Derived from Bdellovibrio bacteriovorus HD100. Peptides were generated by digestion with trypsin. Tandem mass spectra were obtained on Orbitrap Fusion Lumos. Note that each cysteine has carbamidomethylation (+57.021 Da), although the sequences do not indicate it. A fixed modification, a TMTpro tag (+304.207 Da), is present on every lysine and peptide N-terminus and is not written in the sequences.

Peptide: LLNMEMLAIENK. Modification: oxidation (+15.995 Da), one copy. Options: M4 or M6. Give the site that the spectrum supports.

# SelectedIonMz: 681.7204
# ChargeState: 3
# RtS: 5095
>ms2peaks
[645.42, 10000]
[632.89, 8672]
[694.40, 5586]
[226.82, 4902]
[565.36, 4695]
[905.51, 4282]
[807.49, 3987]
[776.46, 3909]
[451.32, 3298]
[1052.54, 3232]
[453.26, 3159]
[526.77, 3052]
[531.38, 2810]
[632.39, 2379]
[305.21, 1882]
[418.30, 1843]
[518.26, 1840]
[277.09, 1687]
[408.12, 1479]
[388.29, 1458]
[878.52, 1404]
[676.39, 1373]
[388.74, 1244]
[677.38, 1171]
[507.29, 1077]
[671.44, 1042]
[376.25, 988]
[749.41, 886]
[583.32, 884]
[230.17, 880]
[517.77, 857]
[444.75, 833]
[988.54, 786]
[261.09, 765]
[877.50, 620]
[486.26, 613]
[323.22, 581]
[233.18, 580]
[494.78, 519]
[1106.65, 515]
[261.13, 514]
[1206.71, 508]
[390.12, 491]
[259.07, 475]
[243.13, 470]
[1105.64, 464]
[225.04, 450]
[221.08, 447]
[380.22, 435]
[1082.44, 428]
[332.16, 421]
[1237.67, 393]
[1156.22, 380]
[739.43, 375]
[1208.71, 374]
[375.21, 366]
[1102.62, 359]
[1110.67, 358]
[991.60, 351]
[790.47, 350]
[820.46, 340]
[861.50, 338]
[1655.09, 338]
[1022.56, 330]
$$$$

The modified site is M6, giving LLNMEM[+15.9949]LAIENK. For b4 at 776.46 and b5 at 905.51, M6 gives a match and placement on M4 gives none.

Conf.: 0.99
Fragment ions: 451.32 (y1) | 565.36 (y2) | 694.40 (y3) | 807.49 (y4) | 878.52 (y5) | 418.30 (b1) | 531.38 (b2) | 645.42 (b3) | 776.46 (b4) | 905.51 (b5) | 1052.54 (b6) | 676.39 (y3-18) | 677.38 (y3-17) | 790.47 (y4-17) | 861.50 (y5-17) | 988.54 (b6-64) | 243.13 (internal-IE) | 259.07 (internal-EM[+15.9949]-18) | 261.09 (internal-ME) | 261.13 (internal-M[+15.9949]L) | 277.09 (internal-EM[+15.9949]) | 332.16 (internal-M[+15.9949]LA) | 390.12 (internal-MEM[+15.9949]-18) | 408.12 (internal-MEM[+15.9949]) | 305.21 (intact tag)